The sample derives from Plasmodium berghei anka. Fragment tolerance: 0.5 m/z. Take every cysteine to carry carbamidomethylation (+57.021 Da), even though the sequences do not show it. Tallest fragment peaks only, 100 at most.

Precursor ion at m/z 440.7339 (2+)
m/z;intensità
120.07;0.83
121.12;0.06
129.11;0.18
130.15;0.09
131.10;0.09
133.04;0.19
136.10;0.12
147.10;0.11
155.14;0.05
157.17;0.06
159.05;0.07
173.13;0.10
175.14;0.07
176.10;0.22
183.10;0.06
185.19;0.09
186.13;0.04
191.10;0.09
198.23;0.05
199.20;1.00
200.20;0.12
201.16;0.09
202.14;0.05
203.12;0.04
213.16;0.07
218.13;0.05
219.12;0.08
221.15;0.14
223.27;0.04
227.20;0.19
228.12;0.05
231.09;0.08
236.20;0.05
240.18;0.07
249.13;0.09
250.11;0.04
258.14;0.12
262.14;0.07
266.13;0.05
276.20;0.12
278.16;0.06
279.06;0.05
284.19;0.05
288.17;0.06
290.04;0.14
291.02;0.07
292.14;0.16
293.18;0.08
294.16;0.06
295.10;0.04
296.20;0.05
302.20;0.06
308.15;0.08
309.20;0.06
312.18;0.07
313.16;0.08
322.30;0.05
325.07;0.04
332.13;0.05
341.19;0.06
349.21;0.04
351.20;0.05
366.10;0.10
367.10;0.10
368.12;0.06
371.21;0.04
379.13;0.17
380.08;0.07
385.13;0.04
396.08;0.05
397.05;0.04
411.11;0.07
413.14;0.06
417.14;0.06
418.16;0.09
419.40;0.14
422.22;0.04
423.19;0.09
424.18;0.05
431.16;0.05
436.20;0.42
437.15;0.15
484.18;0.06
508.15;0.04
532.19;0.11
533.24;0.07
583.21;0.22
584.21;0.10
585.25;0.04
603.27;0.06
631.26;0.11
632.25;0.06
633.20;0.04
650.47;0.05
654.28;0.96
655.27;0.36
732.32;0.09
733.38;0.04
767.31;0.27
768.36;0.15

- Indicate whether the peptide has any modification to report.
  No.

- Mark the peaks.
  m/z 120.07: immonium F
m/z 129.11: y1-H2O
m/z 147.10: y1
m/z 199.20: a2
m/z 227.20: b2
m/z 258.14: y2-H2O
m/z 276.20: y2
m/z 292.14: y4++
m/z 418.16: y3-H2O
m/z 436.20: y3
m/z 437.15: y3 iso1
m/z 583.21: y4
m/z 584.21: y4 iso1
m/z 654.28: y5
m/z 655.27: y5 iso1
m/z 767.31: y6
m/z 768.36: y6 iso1

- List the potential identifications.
    IIAFCEK | 99%

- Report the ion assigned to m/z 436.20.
  For m/z 436.20, the assignment is y3: the last 3 residues (CEK), charge 1+.

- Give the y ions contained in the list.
  y1, y2, y3, y4, y5 and y6.

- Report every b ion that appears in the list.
  b2.